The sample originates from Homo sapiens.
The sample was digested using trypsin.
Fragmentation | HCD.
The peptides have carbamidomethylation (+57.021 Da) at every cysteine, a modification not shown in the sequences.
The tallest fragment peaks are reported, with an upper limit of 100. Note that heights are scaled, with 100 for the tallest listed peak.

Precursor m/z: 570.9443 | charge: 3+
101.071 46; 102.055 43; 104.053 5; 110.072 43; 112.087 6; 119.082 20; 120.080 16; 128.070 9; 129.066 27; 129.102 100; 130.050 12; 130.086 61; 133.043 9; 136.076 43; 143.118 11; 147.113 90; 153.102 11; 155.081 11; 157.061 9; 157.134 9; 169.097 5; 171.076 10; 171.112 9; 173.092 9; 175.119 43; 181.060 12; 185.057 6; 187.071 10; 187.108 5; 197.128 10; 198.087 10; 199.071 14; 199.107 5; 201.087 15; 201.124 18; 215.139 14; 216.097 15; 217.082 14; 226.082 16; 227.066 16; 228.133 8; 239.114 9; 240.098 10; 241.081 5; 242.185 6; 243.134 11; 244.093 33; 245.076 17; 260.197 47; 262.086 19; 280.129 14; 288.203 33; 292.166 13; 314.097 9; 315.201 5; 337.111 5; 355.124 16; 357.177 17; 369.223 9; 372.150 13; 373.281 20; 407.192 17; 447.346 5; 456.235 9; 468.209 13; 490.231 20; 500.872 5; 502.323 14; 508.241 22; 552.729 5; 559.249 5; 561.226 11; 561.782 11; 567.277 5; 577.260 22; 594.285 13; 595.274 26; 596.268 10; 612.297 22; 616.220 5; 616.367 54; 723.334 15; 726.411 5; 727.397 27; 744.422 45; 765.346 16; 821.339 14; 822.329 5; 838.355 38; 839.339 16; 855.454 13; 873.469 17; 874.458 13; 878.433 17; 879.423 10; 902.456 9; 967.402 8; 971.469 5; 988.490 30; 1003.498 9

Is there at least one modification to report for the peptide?
No, none.

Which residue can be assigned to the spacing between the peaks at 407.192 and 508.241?
The match is threonine (T): gap 101.049, residue mass 101.048.

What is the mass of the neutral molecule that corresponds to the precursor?
The m/z less the proton mass (1.00728), all multiplied by 3, is 1709.811 Da.

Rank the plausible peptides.
1. KYDTSQDEQNELLK (0.99)

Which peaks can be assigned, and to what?
101.071: imm(Q), 102.055: imm(E), 129.102: y_1-18, 130.086: y_1-17, 136.076: imm(Y), 147.113: y_1, 242.185: y_2-18, 260.197: y_2, 292.166: b_2, 357.177: internal NEL, 372.150: internal EQN, 373.281: y_3, 407.192: b_3, 490.231: b_4-18, 502.323: y_4, 508.241: b_4, 567.277: a_5, 577.260: b_5-18, 595.274: b_5, 616.367: y_5, 723.334: b_6, 726.411: y_6-18, 727.397: y_6-17, 744.422: y_6, 821.339: b_7-17, 838.355: b_7, 855.454: y_7-18, 873.469: y_7, 967.402: b_8, 971.469: y_8-17, 988.490: y_8

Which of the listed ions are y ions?
y1, y2, y3, y4, y5, y6, y7 and y8.

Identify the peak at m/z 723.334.
m/z 723.334 is assigned as b_6, that is, the first 6 residues (KYDTSQ), charge 1+.